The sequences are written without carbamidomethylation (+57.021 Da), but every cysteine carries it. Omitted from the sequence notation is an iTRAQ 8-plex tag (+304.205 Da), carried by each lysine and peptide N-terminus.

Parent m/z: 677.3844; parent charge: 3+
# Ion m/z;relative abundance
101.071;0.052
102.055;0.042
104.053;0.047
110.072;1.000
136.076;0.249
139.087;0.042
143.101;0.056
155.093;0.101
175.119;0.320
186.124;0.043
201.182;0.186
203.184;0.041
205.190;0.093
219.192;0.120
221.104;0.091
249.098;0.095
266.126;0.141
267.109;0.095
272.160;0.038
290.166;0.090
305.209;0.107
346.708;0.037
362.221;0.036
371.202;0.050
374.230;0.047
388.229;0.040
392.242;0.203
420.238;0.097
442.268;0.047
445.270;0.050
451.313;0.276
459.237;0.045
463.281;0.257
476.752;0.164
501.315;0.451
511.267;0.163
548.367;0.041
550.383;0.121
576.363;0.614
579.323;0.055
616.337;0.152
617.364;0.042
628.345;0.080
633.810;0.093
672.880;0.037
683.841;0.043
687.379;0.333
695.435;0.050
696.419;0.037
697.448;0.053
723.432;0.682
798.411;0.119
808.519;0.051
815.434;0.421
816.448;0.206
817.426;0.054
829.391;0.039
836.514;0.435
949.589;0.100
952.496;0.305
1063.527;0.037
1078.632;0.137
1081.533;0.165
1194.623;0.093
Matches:
- SALFLLEHQADINVR [probable, 90%]
Modifications: only the fixed ones | Formula: C84[13C]7H148N25[15N]O26 | Error: +2.5 ppm | Share of listed intensity explained: 71% | Bond coverage: 13 of 14 | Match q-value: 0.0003
Explained peaks: {"immonium H": 110.072, "b4": 723.432, "b3": 576.363, "y4": 501.315, "b5": 836.514, "y7": 815.434, "y6": 687.379, "y1": 175.119, "y8": 952.496, "b2": 463.281, "b1": 392.242, "y9": 1081.533, "y8^2+": 476.752, "y5": 616.337, "int HQ": 266.126, "b7": 1078.632, "y7-NH3": 798.411, "tag ion": 305.209, "b6": 949.589, "int EH": 267.109, "int EH-H2O": 249.098, "y10": 1194.623, "immonium Q": 101.071, "a5": 808.519, "y3-NH3": 371.202, "a4": 695.435, "b2-H2O": 445.270, "immonium E": 102.055, "a3": 548.367, "y3": 388.229, "y9-H2O": 1063.527}

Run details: For digestion, trypsin was used. What were the spectra measured on? Q Exactive.